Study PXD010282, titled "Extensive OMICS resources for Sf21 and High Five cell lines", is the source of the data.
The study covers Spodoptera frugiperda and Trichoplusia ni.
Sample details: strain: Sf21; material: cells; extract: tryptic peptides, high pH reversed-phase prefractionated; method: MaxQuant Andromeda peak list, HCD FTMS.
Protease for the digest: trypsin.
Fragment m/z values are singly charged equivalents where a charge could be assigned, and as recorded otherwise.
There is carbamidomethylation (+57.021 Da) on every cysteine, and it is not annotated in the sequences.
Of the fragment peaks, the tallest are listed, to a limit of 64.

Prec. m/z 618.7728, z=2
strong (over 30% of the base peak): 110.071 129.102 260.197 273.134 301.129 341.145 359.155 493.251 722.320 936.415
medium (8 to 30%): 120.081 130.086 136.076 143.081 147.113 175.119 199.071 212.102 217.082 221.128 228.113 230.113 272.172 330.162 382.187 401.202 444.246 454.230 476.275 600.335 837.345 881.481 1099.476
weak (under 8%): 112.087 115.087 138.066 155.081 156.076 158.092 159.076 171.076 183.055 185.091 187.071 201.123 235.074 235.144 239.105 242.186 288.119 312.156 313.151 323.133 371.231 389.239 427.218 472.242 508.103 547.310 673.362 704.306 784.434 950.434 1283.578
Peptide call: HYVDGGDFGNR [99%]
Modifications: none
Chemical formula: C53H73N17O18
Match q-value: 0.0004
Observed mass: 1235.531 Da
Cleavage: one end was not made by the enzyme
What each peak is: H immonium (110.071); R-NH3 immonium (112.087); F immonium (120.081); Y immonium (136.076); y1-NH3 (158.092); y1 (175.119); a2 (273.134); b2 (301.129); b3-H2O (382.187); y4 (493.251); y7-H2O (704.306); y7 (722.320); y8 (837.345); y9 (936.415); y10 (1099.476)